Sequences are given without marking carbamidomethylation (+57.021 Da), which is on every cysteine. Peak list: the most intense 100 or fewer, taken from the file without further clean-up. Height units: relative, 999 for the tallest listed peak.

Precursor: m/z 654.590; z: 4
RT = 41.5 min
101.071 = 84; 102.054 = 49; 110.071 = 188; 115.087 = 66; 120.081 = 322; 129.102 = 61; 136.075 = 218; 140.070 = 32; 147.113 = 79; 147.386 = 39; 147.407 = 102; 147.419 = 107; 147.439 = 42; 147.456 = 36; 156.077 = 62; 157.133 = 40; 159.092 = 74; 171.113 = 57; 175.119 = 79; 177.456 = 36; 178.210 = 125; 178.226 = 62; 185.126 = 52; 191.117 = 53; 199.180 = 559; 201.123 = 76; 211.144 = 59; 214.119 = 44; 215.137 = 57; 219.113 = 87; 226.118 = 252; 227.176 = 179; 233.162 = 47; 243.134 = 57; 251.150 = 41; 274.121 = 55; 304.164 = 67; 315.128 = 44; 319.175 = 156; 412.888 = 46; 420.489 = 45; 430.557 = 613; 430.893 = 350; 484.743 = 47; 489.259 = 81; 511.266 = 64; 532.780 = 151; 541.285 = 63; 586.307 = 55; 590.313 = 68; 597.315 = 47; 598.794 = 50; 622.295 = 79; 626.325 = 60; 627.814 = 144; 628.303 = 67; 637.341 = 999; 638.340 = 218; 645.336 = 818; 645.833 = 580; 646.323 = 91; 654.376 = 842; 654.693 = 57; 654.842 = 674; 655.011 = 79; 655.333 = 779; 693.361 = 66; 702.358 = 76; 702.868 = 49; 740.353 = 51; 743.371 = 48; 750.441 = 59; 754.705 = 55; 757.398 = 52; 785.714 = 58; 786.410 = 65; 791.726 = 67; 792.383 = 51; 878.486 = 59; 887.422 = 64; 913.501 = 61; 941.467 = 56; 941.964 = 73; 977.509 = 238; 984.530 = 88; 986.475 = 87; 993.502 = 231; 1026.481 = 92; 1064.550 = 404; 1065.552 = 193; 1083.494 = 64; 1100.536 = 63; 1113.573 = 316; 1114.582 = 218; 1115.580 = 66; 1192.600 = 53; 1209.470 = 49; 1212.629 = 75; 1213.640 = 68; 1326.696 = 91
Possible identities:
  LIQMTHFLEVNPQADQLPHVER (0.99)
Mods: none | Matched intensity: 56% | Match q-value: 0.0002 | Neutral mass: 2614.331 Da | Cleavage: one end was not made by the enzyme
Assigned peaks: 175.119 y1, 304.164 y2, 637.341 y5, 319.175 y5++, 750.441 y6, 878.486 y7, 993.502 y8, 1064.550 y9, 532.780 y9++, 1192.600 y10, 645.336 y11++, 430.557 y11+++, 702.358 y12++, 626.325 y21++++, 227.176 b2, 984.530 b8, 1113.573 b9, 1212.629 b10, 1326.696 b11, 693.361 y12-H2O++, 743.371 y13-NH3++, 199.180 a2, 211.144 int(LP), 214.119 int(VN), 215.137 int(LE-CO), 226.118 int(PQ), 243.134 int(LE), 315.128 int(QAD), 101.071 immonium Q, 102.054 immonium E, 110.071 immonium H, 120.081 immonium F, 430.893 y11+++ isotope, 638.340 y5 isotope, 645.833 y11++ isotope, 702.868 y12++ isotope, 1065.552 y9 isotope, 1114.582 b9 isotope, 1115.580 b9 2nd isotope, 1213.640 b10 isotope

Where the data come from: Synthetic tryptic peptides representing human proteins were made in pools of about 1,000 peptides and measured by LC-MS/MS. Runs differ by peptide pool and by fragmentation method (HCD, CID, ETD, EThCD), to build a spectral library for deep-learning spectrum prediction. The sample: run type: standard; material: synthetic tryptic peptide pool. The instrument in this experiment was Orbitrap Fusion ETD; ions were fragmented by HCD. Source: synthetic peptides.